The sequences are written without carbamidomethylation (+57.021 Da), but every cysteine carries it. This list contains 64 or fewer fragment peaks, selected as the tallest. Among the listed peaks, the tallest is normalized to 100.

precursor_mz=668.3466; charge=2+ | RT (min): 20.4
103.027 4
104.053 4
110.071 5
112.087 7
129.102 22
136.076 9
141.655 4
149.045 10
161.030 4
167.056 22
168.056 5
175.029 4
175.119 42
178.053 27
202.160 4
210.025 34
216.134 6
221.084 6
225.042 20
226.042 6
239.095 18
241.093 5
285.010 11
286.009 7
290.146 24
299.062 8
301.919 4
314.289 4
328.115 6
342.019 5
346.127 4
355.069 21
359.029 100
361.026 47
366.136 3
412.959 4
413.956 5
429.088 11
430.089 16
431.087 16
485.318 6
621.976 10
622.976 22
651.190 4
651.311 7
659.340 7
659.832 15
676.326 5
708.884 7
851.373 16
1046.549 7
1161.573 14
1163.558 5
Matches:
#1 SKLRPGFMEDR 90%
Monoisotopic mass: 1334.6765 Da
Mass error: +1.6 ppm
Share of listed intensity explained: 22%
Taxon: Homo sapiens
Labelled peaks:
y1: 175.119
y2: 290.146
y7: 851.373
b2: 216.134
b4: 485.318
b9: 1046.549
b10: 1161.573
prec-H2O 2+: 659.340
prec-NH3 2+: 659.832
imm(M): 104.053
imm(R-NH3): 112.087

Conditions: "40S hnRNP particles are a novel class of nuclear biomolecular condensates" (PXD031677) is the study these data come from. The material is from Homo sapiens. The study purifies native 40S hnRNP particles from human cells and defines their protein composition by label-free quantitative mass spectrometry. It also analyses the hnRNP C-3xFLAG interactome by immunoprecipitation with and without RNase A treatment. Proteins were digested with trypsin.